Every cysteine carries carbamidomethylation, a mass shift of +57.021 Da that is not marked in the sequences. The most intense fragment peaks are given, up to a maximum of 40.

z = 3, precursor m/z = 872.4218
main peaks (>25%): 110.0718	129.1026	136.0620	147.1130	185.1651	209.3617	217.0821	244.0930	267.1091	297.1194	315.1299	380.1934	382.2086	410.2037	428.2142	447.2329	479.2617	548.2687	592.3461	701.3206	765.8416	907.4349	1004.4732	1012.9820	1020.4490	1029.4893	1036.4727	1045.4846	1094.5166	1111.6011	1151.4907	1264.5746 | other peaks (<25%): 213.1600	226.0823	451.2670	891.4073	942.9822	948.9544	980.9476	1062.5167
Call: ENALVQM[Oxidation]ADASQAQLAM[Oxidation]NHLSGQR
Confidence: 0.90
Mods: oxidation on M7 and oxidation on M17; Molecular formula: C105H175N35O39S2; Calculated monoisotopic mass: 2614.2228 Da; Precursor mass error: +7.9 ppm; Backbone bonds with an ion: 7 of 23; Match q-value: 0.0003; Protein: Polypyrimidine tract-binding protein 3 (Ptbp3, Q8BHD7); Protein positions: 367-390; Residues the ladder does not order: E1-N2, V5-Q6, A8-L15, A16-L20, S21-R24
Peak identities: 110.07 is immonium H, 226.08 is b2-H2O, 244.09 is b2, 297.12 is b3-H2O, 315.13 is b3, 410.20 is b4-H2O, 428.21 is b4, 447.23 is y4, 907.43 is y17²⁺, 948.95 is y18-CH4SO²⁺, 980.95 is y18²⁺, 1029.49 is y9, 1036.47 is y19-NH3²⁺, 1062.52 is y20-CH4SO²⁺, 1094.52 is y20²⁺

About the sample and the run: Source organism: Mus musculus. Conditions of this sample: material: brain hemisphere dissociated cells; genotype: wild type (R6/2 littermate); treatment: UV cross-linked (254 nm); extract: oligo(dT) pull-down of RNA-bound peptides; method: Q Exactive HF, C18 nanoLC, DDA. Digestion of the proteins employed trypsin. Precursors were fragmented using HCD.